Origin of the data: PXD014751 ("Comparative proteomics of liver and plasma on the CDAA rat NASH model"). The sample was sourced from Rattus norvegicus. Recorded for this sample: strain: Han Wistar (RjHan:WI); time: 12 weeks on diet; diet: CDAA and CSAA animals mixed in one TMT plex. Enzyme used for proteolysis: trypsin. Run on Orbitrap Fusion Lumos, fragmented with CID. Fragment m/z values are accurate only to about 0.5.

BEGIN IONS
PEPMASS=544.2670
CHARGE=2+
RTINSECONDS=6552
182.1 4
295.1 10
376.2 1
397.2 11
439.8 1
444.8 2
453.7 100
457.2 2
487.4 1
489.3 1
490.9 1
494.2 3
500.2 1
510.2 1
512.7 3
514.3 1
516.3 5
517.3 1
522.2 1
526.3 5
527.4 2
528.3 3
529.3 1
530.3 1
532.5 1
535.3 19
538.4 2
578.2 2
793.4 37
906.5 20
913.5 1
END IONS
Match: [TMT6plex]-M[Oxidation]GGSSGALY - very strong
Calculated monoisotopic mass: 1086.5219 Da
Precursor error: -2.2 ppm
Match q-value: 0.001
Protein match: Triokinase/FMN cyclase (Tkfc, Q4KLZ6)
Location: 443-451
Protein's organism: Rattus norvegicus
Cleavage: one end was not made by the enzyme
Assigned peaks:
793.4: b7
906.5: b8
535.3: precursor-H2O++
295.1: y2
182.1: y1